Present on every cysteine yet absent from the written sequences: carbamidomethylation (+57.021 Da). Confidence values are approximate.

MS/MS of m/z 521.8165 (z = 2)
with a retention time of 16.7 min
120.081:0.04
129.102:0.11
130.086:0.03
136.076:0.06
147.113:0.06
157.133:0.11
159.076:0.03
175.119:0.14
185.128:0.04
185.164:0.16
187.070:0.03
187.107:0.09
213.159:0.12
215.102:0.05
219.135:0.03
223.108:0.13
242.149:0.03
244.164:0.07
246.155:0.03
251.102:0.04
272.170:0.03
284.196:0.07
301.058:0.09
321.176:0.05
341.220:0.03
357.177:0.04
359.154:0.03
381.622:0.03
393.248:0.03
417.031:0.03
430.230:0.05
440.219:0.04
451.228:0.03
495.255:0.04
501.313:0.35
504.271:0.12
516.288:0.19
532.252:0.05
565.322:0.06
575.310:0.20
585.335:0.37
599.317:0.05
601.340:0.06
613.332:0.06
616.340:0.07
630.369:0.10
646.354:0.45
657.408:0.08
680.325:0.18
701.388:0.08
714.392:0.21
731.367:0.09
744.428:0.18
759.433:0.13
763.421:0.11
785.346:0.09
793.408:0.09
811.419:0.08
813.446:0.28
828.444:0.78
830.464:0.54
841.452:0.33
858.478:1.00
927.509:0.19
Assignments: y1 +K at 147.113, y5 at 504.271, y6 +A at 575.310, y7 +A at 646.354, y8 +L at 759.433, y9 +A at 830.464, b2 +LV at 213.159, b3 +A at 284.196, y1-H2O at 129.102, y1-NH3 at 130.086, y4-NH3 at 430.230, y9-NH3 at 813.446, a2 at 185.164
Best candidate: LVALAAGSNVK - 0.99
Chemical formula: C46H83N13O14; Calculated monoisotopic mass: 1041.6182 Da; Mass error: +0.2 ppm; Taxon: Chlamydomonas reinhardtii; Precursor neutral mass: 1041.618 Da; Residues the ladder does not order: L1-V2, G7-V10

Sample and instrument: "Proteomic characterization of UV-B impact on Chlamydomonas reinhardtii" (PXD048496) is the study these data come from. The sample derives from Chlamydomonas reinhardtii. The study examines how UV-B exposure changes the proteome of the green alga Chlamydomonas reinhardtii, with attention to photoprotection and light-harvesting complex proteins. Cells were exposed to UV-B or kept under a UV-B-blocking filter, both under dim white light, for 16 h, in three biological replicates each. Experimental condition: material: cells, membrane-enriched pellet; treatment: control (UV-B blocked); time: 16 h; medium: High Salt Medium. Peptides were generated by digestion with trypsin. The mass spectrometer used for acquisition was Q Exactive HF.